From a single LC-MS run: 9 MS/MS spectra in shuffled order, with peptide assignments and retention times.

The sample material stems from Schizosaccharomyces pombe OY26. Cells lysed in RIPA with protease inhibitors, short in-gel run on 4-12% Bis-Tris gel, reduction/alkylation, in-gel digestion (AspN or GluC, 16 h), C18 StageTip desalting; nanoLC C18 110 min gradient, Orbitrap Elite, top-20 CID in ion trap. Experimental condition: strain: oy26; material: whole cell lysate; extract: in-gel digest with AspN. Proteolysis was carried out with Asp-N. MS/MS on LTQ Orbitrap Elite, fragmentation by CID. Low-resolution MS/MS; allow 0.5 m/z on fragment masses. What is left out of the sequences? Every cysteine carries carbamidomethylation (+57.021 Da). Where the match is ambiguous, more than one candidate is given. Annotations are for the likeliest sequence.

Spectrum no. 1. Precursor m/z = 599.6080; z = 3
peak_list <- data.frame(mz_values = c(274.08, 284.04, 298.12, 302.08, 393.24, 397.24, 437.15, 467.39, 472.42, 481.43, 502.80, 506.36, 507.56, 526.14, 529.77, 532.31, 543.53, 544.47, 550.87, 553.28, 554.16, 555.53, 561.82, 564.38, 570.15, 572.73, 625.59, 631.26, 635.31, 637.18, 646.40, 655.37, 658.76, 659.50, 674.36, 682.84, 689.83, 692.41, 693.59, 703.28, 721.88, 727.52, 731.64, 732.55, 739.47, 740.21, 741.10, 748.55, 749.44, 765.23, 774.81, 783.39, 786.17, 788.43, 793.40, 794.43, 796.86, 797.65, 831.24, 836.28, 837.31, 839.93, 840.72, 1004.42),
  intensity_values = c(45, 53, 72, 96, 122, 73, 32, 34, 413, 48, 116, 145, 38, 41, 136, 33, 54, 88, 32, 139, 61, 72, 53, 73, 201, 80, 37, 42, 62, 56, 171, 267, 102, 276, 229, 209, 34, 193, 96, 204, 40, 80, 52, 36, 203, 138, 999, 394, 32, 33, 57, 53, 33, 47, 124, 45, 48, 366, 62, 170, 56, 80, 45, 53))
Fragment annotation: 393.24 y3 | 506.36 y4 | 635.31 y5 | 692.41 y6 | 793.40 y7 | 397.24 y7(2+) | 481.43 y9(2+) | 682.84 y12(2+) | 748.55 y13(2+) | 302.08 b2 | 836.28 b6 | 1004.42 b8 | 502.80 b8(2+) | 553.28 b9(2+) | 646.40 b11(2+) | 570.15 b14(3+) | 472.42 y9-18(2+) | 529.77 y10-18(2+) | 739.47 y13-18(2+) | 544.47 b9-18(2+) | 274.08 a2 | 703.28 b5-18 or b12(2+) | 693.59 y6 isotope | 794.43 y7 isotope | 837.31 b6 isotope
Best candidate: DWMCKDPATGEIFRA (99%)
Recorded at 87.1 min

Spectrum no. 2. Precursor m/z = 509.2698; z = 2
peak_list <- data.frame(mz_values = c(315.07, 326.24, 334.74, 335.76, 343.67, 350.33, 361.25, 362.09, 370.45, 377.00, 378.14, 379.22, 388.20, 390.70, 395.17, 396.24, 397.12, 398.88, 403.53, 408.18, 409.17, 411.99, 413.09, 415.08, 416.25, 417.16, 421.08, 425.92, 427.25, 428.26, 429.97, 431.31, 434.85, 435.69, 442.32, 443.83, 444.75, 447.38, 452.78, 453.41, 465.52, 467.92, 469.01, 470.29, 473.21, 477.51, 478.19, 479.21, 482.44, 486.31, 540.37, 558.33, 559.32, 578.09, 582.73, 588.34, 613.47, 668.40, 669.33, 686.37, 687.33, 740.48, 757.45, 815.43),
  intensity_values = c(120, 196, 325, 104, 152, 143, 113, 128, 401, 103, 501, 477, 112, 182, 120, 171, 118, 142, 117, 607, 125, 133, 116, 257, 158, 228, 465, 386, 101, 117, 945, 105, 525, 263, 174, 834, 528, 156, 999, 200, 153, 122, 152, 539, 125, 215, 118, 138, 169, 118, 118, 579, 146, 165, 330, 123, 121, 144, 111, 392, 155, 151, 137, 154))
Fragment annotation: 588.34 y5 | 558.33 b5 | 686.37 b6 | 815.43 b7 | 540.37 b5-18 | 668.40 b6-18 | 559.32 b5 isotope | 687.33 b6 isotope
Best candidate: [Acetyl]-SGSRKQEAI (99%)
Recorded at 34.7 min

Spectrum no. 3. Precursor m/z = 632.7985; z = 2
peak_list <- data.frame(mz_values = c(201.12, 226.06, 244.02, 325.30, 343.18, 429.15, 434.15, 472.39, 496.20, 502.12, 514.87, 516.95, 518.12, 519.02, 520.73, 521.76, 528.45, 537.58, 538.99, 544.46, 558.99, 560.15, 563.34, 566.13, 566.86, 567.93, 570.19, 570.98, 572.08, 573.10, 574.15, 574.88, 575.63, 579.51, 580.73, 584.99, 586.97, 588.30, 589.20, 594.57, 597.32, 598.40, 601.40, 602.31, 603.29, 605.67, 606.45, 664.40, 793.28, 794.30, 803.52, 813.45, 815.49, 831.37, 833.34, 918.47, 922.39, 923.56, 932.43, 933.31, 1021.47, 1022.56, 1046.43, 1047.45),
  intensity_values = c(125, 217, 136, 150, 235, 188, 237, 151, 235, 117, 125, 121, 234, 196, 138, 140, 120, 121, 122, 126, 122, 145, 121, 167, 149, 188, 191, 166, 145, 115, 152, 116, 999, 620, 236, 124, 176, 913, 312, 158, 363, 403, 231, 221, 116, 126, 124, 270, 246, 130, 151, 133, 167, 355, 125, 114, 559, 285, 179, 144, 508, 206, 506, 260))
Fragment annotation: 434.15 y4 | 563.34 y5 | 664.40 y6 | 793.28 y7 | 922.39 y8 | 1021.47 y9 | 575.63 y10(2+) | 244.02 b2 | 343.18 b3 | 472.39 b4 | 601.40 b5 | 831.37 b7 | 918.47 b8 | 1046.43 b9 | 588.30 b10(2+) | 201.12 y2-18 | 226.06 b2-18 | 325.30 b3-18 | 813.45 b7-18 | 794.30 y7 isotope | 923.56 y8 isotope | 1022.56 y9 isotope | 1047.45 b9 isotope
Best candidate: DKVEETESKEA (99%)
Recorded at 31.3 min

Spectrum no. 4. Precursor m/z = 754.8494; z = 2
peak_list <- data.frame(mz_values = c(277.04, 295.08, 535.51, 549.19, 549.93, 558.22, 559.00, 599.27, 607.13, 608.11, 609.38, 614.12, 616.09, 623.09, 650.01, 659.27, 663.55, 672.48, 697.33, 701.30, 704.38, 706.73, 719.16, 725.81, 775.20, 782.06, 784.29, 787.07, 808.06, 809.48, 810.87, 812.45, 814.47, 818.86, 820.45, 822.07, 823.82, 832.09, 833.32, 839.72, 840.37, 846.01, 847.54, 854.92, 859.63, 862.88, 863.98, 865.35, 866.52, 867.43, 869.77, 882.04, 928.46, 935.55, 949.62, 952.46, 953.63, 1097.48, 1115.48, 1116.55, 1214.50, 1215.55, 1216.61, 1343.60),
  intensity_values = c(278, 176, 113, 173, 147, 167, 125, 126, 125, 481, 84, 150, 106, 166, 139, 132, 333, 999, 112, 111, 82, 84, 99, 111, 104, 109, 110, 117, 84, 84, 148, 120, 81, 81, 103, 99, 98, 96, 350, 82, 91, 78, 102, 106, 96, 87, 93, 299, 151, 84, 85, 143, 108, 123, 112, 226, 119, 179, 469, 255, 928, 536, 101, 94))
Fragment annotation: 295.08 y2 | 697.33 y12(2+) | 865.35 b8 | 952.46 b9 | 1115.48 b10 | 1214.50 b11 | 608.11 b11(2+) | 1343.60 b12 | 672.48 b12(2+) | 277.04 y2-18 | 1097.48 b10-18 | 866.52 b8 isotope | 953.63 b9 isotope | 1116.55 b10 isotope | 1215.55 b11 isotope
Best candidate: DALGHLEESYVEF (99%)
Recorded at 108.2 min

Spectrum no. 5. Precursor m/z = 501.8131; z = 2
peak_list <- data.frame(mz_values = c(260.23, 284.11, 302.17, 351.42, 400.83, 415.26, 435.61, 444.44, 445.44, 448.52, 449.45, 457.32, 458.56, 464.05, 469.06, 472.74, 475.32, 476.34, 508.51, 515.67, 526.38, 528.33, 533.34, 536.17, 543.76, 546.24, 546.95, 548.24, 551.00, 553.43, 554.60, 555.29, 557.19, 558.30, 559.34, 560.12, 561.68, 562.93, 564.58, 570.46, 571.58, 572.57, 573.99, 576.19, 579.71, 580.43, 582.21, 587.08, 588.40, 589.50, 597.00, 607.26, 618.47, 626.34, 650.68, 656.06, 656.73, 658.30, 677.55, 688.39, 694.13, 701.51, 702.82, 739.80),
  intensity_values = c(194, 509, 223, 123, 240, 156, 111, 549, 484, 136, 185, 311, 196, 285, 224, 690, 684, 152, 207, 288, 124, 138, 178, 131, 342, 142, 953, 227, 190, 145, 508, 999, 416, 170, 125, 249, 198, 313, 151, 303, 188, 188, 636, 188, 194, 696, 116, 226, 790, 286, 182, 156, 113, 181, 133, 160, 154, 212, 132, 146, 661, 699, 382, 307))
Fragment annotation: 260.23 y2 | 475.32 y4 | 588.40 y5 | 701.51 y6 | 351.42 y6(2+) | 444.44 y8(2+) | 302.17 b3 | 415.26 b4 | 528.33 b5 | 284.11 b3-18 | 476.34 y4 isotope | 589.50 y5 isotope
Best candidate: DSVLLSKKL (99%)
Recorded at 58.0 min

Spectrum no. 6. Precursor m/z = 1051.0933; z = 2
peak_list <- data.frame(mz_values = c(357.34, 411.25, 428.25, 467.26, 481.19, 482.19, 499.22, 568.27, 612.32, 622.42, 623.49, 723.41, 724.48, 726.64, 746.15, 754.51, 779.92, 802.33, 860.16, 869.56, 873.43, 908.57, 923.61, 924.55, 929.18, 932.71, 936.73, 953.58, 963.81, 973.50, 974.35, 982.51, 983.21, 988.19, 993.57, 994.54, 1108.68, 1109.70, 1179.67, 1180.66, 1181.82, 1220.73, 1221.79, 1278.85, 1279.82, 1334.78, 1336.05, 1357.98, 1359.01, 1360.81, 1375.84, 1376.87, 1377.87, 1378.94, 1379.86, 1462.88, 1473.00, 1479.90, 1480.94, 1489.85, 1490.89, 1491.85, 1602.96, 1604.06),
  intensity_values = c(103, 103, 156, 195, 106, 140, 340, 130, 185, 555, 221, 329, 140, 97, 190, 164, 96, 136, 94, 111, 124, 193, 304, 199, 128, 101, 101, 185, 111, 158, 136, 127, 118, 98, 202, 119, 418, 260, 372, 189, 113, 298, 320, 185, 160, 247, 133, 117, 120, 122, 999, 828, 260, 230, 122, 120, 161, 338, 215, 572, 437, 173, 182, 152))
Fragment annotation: 622.42 y5 | 723.41 y6 | 923.61 y8 | 1108.68 y10 | 1179.67 y11 | 1278.85 y12 | 1375.84 y13 | 1489.85 y14 | 1602.96 y15 | 357.34 b3 | 428.25 b4 | 499.22 b5 | 612.32 b6 | 993.57 b10 | 1479.90 b15 | 411.25 b4-17 | 481.19 b5-18 | 482.19 b5-17 | 1360.81 b14-18 | 1462.88 b15-17 | 623.49 y5 isotope | 724.48 y6 isotope | 924.55 y8 isotope | 994.54 b10 isotope | 1109.70 y10 isotope | 1180.66 y11 isotope | 1376.87 y13 isotope | 1480.94 b15 isotope | 1490.89 y14 isotope | 1604.06 y15 isotope
Best candidate: DIQAAINPVAGKTVTPKQLH (99%)
Recorded at 70.3 min

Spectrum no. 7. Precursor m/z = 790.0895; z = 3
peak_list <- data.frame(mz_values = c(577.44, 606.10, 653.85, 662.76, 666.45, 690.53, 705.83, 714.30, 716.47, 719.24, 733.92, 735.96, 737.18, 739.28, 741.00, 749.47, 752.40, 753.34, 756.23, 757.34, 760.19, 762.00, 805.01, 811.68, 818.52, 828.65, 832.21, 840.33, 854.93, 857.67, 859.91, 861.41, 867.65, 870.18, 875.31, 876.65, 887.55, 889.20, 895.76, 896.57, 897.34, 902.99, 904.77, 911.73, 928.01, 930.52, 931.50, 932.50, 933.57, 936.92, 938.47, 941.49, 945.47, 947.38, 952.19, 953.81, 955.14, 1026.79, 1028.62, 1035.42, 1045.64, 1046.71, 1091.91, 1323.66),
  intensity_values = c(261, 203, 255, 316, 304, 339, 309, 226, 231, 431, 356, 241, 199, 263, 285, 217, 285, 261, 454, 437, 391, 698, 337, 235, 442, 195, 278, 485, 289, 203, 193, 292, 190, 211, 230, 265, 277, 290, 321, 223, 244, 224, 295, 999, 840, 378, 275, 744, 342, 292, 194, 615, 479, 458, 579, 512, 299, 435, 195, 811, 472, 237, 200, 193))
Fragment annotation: 577.44 y5 | 690.53 y6 | 818.52 y8 | 932.50 y9 | 1045.64 y10 | 953.81 y18(2+) | 1035.42 y19(2+) | 1091.91 y20(2+) | 606.10 b11(2+) | 1323.66 b12 | 662.76 b12(2+) | 719.24 b13(2+) | 840.33 b16(2+) | 947.38 b18(2+) | 1028.62 y10-17 | 887.55 b17-18(2+) | 933.57 y9 isotope | 1046.71 y10 isotope
Best candidate: DALYVVHPNNSILNGALTESLK (99%)
Recorded at 102.3 min

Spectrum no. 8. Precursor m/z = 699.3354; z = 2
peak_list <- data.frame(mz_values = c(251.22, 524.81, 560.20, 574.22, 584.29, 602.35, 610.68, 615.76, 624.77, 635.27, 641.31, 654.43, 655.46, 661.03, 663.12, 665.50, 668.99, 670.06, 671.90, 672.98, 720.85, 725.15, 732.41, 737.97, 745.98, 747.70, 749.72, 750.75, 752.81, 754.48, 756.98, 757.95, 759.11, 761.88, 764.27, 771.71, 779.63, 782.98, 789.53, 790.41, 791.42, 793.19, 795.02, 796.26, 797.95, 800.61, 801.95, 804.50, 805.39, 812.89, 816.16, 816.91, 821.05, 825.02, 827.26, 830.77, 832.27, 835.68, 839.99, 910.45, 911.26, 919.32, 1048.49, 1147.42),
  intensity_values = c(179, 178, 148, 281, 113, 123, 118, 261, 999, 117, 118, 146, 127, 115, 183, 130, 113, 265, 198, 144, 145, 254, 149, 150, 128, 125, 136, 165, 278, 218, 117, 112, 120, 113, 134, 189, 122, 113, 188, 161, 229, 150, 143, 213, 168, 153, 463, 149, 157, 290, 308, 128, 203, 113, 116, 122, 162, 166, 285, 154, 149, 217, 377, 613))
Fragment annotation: 251.22 y2 | 919.32 b8 | 1048.49 b9 | 1147.42 b10 | 624.77 b11(2+)
Best candidate: DAIAKQYEEVTM (99%)
Recorded at 79.5 min

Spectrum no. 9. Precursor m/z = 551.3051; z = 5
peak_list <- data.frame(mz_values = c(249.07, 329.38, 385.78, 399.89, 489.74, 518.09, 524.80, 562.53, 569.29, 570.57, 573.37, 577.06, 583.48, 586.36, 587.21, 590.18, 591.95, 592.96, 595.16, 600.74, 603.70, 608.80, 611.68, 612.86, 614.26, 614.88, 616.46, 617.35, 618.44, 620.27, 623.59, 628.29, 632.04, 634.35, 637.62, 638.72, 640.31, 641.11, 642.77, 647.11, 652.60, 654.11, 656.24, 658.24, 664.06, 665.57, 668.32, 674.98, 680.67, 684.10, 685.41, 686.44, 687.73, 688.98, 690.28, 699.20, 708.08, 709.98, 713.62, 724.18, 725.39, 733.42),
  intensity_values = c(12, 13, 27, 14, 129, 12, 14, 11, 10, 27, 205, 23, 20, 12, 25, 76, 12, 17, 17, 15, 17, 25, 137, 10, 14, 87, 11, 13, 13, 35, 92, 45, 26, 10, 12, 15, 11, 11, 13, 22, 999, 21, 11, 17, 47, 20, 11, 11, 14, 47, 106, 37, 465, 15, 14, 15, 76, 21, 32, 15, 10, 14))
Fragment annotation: 708.08 y12(2+) | 652.60 y16(3+) | 685.41 b6 | 686.44 b6 isotope
Best candidate: DEVKNVLPEWKVDLTKNQKERIA (99%)
Recorded at 72.9 min